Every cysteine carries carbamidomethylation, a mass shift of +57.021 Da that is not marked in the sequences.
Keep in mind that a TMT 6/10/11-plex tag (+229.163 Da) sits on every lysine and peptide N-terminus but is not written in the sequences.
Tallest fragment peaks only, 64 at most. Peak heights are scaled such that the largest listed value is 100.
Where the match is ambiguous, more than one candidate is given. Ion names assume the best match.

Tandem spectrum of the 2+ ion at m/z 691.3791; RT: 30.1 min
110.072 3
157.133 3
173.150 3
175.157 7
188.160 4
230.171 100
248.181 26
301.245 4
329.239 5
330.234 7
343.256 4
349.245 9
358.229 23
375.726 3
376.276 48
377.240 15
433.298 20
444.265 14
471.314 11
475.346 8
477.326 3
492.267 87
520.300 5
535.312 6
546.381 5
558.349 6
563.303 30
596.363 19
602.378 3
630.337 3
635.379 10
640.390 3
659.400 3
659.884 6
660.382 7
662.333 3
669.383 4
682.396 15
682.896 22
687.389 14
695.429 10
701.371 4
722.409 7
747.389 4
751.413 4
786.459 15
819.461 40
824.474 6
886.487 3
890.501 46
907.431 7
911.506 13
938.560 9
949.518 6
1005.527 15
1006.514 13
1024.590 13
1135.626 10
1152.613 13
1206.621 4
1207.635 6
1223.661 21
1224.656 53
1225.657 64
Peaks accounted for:
230.171,whole tag
349.245,a_1+
376.276,y_1+
377.240,b_1+
475.346,y_2+
492.267,b_2+
535.312,a_3+
563.303,b_3+
635.379,y_3+
722.409,y_4+
747.389,b_5+
819.461,y_5+
890.501,y_6+
1005.527,y_7+
What it could be:
1) FDAPSCVK (confident, 99%)
Chemical formula: C56[13C]8H102N12[15N]2O17S; Intensity explained: 44%; Backbone bonds with an ion: 7 of 7; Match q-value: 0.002; Peptide ends: one end was not made by the enzyme; Order not fixed by the main ion series: none

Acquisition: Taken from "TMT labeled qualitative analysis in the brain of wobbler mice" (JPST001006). The sample analysed here came from Mus musculus. The study compares brain proteomes of wobbler mice, a model of amyotrophic lateral sclerosis (ALS), with wild-type littermates. Samples were TMT-labelled, pooled and fractionated at high pH; each run is one fraction of the pooled mixture. The sample: material: brain; tmt mix: wobbler and wild type; fraction: 12. Digestion was done with trypsin. The instrument was Q Exactive.